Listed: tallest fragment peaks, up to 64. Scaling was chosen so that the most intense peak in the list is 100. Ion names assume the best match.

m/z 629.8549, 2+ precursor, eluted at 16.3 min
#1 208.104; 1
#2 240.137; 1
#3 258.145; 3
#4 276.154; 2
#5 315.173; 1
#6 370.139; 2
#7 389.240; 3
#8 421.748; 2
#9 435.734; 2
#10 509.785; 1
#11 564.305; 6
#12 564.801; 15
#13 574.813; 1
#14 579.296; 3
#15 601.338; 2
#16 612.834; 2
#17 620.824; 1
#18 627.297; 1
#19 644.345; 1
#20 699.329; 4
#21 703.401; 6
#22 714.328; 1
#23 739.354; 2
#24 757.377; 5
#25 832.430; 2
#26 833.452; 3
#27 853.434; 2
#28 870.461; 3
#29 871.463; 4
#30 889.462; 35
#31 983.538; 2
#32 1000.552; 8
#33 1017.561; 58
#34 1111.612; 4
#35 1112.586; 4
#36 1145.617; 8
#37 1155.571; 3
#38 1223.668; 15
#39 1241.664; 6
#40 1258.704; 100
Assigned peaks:
- 276.154: y2
- 389.240: y3
- 703.401: y6
- 832.430: y7
- 889.462: y8
- 1017.561: y9
- 1145.617: y10
- 757.377: b7
- 870.461: b8
- 435.734: b8++
- 983.538: b9
- 1112.586: b10
- 258.145: y2-H2O
- 871.463: y8-H2O
- 564.305: y10-H2O++
- 564.801: y10-NH3++
- 739.354: b7-H2O
- 853.434: b8-NH3
Peptide: LQKGESNILEK
Match probability: 99%
Theoretical neutral mass: 1257.6929 Da | Mass error: +1.9 ppm | Matched intensity: 50% | Bond coverage: 9 of 10 | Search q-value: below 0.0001 | Order not shown by the fragments: S6-N7

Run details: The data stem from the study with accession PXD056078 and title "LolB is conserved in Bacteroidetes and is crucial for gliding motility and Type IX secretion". The material is from Flavobacterium johnsoniae. enzyme=trypsin. The experiment used timsTOF Pro as its mass spectrometer.